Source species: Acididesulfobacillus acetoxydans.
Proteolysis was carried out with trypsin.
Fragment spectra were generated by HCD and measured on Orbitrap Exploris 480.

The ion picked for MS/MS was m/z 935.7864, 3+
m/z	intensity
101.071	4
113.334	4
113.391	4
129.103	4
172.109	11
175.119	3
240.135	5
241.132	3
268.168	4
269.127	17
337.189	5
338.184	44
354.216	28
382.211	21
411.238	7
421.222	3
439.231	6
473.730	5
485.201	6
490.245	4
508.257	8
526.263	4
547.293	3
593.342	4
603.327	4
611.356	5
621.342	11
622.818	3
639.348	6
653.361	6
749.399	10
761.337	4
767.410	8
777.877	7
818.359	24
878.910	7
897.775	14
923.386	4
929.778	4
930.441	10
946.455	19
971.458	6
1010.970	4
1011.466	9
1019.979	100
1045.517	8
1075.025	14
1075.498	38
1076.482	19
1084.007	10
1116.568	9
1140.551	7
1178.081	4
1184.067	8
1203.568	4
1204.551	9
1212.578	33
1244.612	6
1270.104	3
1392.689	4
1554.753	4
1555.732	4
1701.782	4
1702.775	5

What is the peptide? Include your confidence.
1. GGPGLGSIQPGQSDYFQAVKGGGHGDYR - 99%

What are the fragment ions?
immonium Q 101.071 | y1 175.119 | a4 241.132 | int. PGL 268.168 | b4 269.127 | y2 338.184 | a5 354.216 | b5 382.211 | a6 411.238 | b6-H2O 421.222 | b6 439.231 | y9++ 473.730 | int. PGQSD 485.201 | b7-H2O 508.257 | b7 526.263 | a8 611.356 | b8-H2O 621.342 | y12++ 622.818 | b8 639.348 | b9-H2O 749.399 | y7 761.337 | b9 767.410 | y14++ 777.877 | y8 818.359 | y16++ 878.910 | y26+++ 897.775 | parent-H2O+++ 929.778 | y9 946.455 | y18++ 971.458 | y19-H2O++ 1010.970 | y19-NH3++ 1011.466 | y19++ 1019.979 | y10 1045.517 | y20-NH3++ 1075.498 | y20++ 1084.007 | y11 1116.568 | y21++ 1140.551 | y22++ 1184.067 | y23-H2O++ 1203.568 | y23++ 1212.578 | y12 1244.612 | y14 1554.753